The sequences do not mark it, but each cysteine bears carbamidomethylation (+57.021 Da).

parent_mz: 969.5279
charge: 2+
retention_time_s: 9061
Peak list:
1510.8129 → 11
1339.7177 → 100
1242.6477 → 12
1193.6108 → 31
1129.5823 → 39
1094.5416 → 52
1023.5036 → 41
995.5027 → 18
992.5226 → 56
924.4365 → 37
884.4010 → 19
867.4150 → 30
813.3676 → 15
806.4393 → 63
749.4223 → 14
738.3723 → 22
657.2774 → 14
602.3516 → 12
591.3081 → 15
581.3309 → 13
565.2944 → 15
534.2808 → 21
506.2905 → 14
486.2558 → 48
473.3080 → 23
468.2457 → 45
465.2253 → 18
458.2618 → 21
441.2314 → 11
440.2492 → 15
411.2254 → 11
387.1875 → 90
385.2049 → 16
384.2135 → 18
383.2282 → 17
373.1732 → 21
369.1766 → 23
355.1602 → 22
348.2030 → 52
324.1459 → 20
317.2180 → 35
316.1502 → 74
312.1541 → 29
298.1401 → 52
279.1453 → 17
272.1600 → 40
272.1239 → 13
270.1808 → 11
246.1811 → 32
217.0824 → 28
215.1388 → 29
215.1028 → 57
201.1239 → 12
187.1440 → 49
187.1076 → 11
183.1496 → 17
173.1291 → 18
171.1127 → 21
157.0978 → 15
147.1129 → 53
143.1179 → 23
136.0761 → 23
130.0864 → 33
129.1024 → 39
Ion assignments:
m/z 147.11: y1 +K
m/z 246.18: y2 +V
m/z 317.22: y3 +A
m/z 473.31: y5 +GV
m/z 602.35: y6 +E
m/z 749.42: y7 +F
m/z 806.44: y8 +G
m/z 992.52: y9 +W
m/z 1129.58: y10 +H
m/z 565.29: y10^2+
m/z 1339.72: y12 +PI
m/z 215.10: b2 +VD
m/z 316.15: b3 +T
m/z 486.26: b5 +IG
m/z 129.10: y1-18
m/z 130.09: y1-17
m/z 298.14: b3-18
m/z 411.23: b4-18
m/z 468.25: b5-18
m/z 581.33: b6-18
m/z 187.11: a2
m/z 458.26: a5
m/z 143.12: int. IG-28
m/z 157.10: int. GV
m/z 171.11: int. IG
m/z 187.14: int. TI-28
m/z 215.14: int. TI
m/z 217.08: int. DT
m/z 270.18: int. VAV
m/z 272.16: int. TIG
m/z 324.15: int. HW
m/z 348.20: int. PIH
m/z 387.19: int. DTIG
m/z 534.28: int. PIHW
m/z 591.31: int. PIHWG
m/z 738.37: int. PIHWGF
Leading candidate: VDTIGIPIHWGFEGVAVK
Probability correct: 0.99
PTMs: none | Theoretical neutral mass: 1937.0411 Da | Precursor error: +0.1 ppm | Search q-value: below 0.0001 | Precursor neutral mass: 1937.041 Da

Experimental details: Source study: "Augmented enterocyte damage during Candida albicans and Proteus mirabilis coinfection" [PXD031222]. Organisms in this study: Candida albicans and Proteus mirabilis HI4320. The sample: strain: HI4320; medium: KBM cell culture medium; treatment: none (unconditioned medium); time: 5 h. Digest: trypsin. The measurements were made on Q Exactive HF.